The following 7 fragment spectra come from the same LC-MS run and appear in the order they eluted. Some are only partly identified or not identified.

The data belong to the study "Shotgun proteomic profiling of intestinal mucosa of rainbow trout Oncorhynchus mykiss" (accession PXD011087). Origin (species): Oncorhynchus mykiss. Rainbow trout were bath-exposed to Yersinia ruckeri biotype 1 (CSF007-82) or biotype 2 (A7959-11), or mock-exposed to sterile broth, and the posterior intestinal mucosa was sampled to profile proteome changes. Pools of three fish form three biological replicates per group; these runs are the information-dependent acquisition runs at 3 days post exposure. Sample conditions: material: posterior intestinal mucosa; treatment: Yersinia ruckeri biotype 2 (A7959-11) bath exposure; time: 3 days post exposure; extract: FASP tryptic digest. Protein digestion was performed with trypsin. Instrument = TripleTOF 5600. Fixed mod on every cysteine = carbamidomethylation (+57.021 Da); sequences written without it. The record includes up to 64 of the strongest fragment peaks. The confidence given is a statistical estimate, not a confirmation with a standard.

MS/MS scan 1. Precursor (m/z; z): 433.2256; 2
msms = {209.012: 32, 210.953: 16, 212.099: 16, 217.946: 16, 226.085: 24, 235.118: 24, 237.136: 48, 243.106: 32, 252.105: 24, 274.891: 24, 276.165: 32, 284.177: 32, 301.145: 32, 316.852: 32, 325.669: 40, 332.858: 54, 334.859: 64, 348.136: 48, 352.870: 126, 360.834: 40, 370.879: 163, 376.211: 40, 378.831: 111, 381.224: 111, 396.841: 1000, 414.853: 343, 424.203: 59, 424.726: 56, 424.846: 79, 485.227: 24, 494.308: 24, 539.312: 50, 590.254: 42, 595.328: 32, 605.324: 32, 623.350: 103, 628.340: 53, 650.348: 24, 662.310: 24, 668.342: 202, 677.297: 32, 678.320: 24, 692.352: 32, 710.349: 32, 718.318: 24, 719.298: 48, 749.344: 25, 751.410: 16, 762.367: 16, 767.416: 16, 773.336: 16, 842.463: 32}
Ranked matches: {"NQEIPHK": 0.70}
Peak annotations: 381.224: y3, 623.350: y5, 376.211: y6(2+), 243.106: b2, 284.177: y2, 226.085: b2-NH3, 485.227: b4, 494.308: y4, 751.410: y6

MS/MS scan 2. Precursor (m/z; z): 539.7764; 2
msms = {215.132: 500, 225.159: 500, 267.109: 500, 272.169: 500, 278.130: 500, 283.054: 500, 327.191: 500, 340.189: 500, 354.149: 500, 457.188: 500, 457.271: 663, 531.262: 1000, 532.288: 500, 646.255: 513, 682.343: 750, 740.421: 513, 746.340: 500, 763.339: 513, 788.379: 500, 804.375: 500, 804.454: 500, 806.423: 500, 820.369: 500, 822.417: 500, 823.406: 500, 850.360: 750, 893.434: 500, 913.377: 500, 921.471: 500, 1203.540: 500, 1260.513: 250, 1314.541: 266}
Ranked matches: no peptide assigned

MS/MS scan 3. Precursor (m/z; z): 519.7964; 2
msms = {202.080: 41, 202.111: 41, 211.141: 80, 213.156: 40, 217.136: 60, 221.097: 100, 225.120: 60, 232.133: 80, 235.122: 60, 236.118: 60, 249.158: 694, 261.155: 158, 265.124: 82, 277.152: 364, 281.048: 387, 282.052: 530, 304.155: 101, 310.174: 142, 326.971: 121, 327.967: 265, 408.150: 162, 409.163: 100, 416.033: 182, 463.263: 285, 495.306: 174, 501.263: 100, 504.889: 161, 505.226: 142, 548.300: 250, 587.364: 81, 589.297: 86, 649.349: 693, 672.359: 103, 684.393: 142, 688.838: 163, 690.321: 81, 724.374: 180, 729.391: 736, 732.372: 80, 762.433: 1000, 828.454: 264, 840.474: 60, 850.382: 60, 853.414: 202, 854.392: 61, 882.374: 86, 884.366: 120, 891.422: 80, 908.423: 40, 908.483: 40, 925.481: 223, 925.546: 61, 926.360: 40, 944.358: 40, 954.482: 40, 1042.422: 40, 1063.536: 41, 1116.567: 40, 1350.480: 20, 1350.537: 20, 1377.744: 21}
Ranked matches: {"LYITSSLNK": 0.85}
PTMs: none
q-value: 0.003
Peak annotations: 762.433: y7, 249.158: a2, 649.349: y6, 277.152: b2, 548.300: y5, 925.481: y8, 261.155: y2

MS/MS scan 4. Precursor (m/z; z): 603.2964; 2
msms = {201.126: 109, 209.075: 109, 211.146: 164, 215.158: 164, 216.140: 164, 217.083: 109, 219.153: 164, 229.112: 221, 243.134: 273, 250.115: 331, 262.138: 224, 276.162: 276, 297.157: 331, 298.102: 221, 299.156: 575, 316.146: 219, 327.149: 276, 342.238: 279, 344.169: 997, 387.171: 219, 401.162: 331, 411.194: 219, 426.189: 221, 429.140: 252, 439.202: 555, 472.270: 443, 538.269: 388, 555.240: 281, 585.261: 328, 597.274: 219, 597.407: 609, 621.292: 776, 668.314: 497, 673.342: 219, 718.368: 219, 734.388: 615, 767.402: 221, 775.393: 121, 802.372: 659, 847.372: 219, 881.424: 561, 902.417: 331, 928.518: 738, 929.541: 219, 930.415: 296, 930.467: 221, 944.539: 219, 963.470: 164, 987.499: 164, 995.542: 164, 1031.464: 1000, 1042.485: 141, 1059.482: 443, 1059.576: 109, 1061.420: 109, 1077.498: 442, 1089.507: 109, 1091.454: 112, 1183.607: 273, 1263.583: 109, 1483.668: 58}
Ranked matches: unknown

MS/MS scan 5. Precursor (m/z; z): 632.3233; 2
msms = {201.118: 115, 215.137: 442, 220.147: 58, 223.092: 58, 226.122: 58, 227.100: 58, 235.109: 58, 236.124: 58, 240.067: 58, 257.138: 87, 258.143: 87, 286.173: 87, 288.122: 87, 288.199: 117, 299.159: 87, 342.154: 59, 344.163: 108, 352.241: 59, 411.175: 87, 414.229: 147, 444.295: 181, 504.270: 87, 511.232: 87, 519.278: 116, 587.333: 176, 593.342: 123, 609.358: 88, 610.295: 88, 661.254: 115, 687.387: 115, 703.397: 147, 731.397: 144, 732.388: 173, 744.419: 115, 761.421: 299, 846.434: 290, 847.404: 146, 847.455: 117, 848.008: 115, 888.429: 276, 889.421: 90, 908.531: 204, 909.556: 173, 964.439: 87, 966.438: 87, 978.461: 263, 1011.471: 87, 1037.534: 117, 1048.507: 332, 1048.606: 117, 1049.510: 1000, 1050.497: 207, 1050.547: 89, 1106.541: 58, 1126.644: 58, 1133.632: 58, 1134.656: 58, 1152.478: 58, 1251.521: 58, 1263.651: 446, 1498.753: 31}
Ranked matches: no reliable match

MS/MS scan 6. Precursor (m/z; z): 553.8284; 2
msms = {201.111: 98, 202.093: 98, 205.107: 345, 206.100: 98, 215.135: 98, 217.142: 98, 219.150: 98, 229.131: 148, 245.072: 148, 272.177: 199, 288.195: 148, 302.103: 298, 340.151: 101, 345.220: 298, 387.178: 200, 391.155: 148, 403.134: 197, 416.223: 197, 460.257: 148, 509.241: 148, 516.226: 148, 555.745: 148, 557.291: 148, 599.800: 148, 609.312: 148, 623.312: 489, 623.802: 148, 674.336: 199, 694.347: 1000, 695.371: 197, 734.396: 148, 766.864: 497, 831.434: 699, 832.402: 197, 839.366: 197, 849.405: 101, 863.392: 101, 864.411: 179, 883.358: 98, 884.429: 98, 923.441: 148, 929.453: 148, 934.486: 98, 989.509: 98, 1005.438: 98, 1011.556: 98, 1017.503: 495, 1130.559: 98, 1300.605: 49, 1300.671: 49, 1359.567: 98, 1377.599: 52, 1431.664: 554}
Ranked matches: unassigned

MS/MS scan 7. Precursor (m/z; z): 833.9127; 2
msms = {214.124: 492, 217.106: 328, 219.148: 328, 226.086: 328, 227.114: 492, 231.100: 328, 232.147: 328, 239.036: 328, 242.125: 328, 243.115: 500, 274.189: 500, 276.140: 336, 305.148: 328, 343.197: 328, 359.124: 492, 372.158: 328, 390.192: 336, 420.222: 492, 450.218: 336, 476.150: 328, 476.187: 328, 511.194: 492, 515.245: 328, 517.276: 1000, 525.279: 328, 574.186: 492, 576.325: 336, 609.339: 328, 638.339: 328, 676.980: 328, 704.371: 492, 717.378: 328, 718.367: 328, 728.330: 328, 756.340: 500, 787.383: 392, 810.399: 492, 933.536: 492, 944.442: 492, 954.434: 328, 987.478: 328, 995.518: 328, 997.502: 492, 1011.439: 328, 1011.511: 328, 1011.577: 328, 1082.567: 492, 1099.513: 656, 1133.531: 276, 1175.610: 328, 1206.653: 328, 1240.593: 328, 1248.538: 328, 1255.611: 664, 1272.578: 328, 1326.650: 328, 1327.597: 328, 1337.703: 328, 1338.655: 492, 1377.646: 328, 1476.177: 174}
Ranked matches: unassigned